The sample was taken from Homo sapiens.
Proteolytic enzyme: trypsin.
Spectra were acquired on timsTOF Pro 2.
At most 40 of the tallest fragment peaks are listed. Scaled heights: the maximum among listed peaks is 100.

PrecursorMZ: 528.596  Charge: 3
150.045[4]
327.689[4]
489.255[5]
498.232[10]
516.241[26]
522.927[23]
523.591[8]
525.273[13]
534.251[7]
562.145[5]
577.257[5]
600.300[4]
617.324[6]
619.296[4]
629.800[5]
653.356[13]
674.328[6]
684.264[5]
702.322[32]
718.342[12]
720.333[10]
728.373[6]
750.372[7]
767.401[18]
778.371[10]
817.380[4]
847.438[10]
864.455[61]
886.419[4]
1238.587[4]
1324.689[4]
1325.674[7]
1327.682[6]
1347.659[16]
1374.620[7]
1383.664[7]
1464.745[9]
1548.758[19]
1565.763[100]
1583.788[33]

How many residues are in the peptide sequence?
12 amino acid residues.

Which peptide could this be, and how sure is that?
1) EEKFWPNKNTYK, probability 0.99

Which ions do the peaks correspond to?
{"525.273": "y4", "653.356": "y5", "767.401": "y6", "864.455": "y7", "1325.674": "y10", "534.251": "b4", "720.333": "b5", "817.380": "b6", "750.372": "y6-NH3", "847.438": "y7-NH3", "516.241": "b4-H2O", "702.322": "b5-H2O", "522.927": "parent-NH3(3+)", "718.342": "internal PNKNTY"}